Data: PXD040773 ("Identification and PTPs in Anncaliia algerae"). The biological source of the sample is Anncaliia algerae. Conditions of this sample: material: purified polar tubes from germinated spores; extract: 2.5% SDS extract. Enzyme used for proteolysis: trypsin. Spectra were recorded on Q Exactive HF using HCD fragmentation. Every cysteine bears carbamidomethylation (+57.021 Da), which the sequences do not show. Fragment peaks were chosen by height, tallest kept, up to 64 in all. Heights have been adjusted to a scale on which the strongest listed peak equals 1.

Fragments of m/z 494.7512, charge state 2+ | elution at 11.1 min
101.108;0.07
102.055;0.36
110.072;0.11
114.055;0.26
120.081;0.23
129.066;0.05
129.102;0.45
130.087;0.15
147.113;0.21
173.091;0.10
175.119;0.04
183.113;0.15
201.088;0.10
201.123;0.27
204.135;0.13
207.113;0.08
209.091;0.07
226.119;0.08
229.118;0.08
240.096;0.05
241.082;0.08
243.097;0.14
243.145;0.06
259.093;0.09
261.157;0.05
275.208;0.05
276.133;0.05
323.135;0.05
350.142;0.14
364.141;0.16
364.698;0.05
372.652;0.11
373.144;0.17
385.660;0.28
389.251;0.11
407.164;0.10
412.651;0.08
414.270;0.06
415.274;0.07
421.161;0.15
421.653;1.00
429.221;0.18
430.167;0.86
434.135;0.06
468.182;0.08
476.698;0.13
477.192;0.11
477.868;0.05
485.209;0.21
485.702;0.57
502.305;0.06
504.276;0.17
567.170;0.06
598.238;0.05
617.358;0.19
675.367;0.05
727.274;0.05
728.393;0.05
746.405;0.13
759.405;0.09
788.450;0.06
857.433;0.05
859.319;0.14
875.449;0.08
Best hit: (+42.01)-AEELDNKK
Confidence: very high
Modifications: acetylation on the N-terminus
Elemental formula: C41H69N11O17
Calculated mass: 987.4873 Da
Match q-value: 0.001
Protein: Ribosomal protein S19 (H312_00826, A0A059F488)
Interpreted peaks: 147.113 [y1 +K], 275.208 [y2 +K], 389.251 [y3 +N], 504.276 [y4 +D], 617.358 [y5 +L], 746.405 [y6 +E], 875.449 [y7 +E], 114.055 [b1 +(+42.01)-A], 243.097 [b2 +E], 129.102 [y1-H2O], 130.087 [y1-NH3], 728.393 [y6-H2O], 364.698 [y6-H2O^2], 857.433 [y7-H2O], 429.221 [y7-H2O^2], 101.108 [Imm-K], 102.055 [Imm-E]